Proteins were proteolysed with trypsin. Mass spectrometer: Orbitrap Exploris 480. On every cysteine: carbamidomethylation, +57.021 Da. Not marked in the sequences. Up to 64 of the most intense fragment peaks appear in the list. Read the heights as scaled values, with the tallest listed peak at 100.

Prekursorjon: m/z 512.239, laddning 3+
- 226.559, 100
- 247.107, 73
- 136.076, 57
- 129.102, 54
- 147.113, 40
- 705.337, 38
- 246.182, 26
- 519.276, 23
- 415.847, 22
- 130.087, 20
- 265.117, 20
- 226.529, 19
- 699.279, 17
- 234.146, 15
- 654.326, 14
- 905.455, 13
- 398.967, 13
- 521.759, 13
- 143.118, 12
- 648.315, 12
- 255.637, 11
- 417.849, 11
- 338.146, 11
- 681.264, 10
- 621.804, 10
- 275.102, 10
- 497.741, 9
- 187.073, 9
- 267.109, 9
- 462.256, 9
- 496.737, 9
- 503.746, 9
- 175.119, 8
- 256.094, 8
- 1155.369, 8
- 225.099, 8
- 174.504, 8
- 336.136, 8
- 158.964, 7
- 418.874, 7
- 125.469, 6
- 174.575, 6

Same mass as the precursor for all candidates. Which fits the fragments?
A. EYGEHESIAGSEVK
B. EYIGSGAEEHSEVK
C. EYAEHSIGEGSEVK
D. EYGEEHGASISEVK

Answer: C
Matched b and y ion counts: 5 for A, 4 for B, 9 for C and 4 for D.

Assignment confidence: 99%
Fragment annotation: 129.10: y1-H2O, 130.09: y1-NH3, 136.08: imm. Y, 147.11: y1, 246.18: y2, 265.12: a2, 275.10: b2-H2O, 338.15: internal AEH, 462.26: y4, 519.28: y5, 521.76: y10++, 621.80: y12++, 648.32: y6, 699.28: b6-H2O, 705.34: y7, 905.46: y9